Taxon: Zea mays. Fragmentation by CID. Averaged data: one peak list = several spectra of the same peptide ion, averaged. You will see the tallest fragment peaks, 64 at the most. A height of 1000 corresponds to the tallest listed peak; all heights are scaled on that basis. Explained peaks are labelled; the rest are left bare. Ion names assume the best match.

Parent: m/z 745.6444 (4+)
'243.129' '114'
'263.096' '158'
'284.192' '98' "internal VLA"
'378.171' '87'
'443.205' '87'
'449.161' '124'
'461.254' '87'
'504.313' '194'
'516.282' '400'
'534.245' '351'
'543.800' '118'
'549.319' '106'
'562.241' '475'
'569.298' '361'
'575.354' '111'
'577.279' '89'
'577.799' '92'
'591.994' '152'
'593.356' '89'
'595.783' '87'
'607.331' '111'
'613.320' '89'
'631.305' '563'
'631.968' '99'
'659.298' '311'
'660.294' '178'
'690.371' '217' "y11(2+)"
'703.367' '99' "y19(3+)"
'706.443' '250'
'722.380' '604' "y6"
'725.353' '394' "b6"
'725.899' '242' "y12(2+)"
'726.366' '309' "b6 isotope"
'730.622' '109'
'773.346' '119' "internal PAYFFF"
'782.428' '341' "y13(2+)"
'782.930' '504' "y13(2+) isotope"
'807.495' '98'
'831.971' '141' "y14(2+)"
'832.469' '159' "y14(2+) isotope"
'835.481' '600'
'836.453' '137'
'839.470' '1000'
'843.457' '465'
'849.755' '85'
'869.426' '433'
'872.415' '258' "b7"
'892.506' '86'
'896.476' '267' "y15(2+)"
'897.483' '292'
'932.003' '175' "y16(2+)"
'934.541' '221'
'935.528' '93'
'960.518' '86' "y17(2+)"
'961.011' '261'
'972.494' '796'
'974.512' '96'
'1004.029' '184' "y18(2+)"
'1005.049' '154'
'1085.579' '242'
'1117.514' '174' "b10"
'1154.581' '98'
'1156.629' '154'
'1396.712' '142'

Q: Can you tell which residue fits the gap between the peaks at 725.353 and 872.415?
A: The gap is 147.062, which matches phenylalanine (F), residue mass 147.068.

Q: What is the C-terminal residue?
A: Arginine (R).

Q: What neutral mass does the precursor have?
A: Taking the proton mass 1.00728 off the m/z and then multiplying by 4 gives 2978.548 Da.

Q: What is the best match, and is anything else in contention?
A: VPAYFFFTSGAEVLAFFLHLPAIHER
ID confidence: 99%

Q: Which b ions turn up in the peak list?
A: b6, b7 and b10.

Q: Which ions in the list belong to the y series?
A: y6, y11, y12, y13, y14, y15, y16, y17, y18 and y19.

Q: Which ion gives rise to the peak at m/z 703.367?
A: m/z 703.367 is y19(3+): the last 19 residues (TSGAEVLAFFLHLPAIHER), charge 3+.